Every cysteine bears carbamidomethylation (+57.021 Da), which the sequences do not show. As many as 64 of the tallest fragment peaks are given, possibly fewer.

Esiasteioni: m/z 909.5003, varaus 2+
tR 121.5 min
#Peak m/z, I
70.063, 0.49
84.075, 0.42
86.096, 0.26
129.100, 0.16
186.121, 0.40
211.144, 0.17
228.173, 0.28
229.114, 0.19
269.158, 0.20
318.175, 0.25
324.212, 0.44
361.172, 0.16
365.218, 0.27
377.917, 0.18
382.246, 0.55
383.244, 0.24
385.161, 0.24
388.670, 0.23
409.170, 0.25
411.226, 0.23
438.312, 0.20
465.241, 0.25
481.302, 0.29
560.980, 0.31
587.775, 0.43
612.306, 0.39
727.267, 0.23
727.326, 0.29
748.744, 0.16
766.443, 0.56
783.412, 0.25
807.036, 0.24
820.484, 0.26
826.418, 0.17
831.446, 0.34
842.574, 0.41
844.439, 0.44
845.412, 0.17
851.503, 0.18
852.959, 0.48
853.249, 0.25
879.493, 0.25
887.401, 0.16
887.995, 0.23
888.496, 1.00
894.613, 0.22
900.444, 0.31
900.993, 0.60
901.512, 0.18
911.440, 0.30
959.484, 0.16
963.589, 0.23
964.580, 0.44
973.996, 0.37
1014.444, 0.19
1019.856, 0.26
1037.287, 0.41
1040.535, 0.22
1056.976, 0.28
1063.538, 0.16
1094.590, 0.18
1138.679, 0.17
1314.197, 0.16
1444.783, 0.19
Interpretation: IPK[+43.0058]VQQLLQDFFNGK - 0.90
PTMs: carbamylation on K3; Elemental formula: C84H132N22O23; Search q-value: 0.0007; Measured neutral mass: 1816.986 Da; Order taken from the database: Q5-L8, N13-K15
Peak labels: 900.993 p-NH3 2+ | 382.246 b3 | 70.063 P immonium | 852.959 y14 2+ | 844.439 y14-NH3 2+ | 186.121 y2-H2O | 612.306 y5 | 481.302 b4 | 727.326 y6 | 365.218 b3-NH3 | 86.096 L/I immonium | 318.175 y3 | 465.241 y4 | 963.589 b8 | 211.144 b2 | 1063.538 y9-H2O

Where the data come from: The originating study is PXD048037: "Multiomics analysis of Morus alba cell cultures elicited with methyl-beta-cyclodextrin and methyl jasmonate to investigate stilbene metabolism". In terms of species, the sample is from Morus alba. The sample: material: suspension culture cells; extract: total protein, phenol extraction, tryptic digest. Cleavage enzyme: trypsin. Tandem mass spectra were obtained on 6550 iFunnel Q-TOF LC/MS by means of CID fragmentation.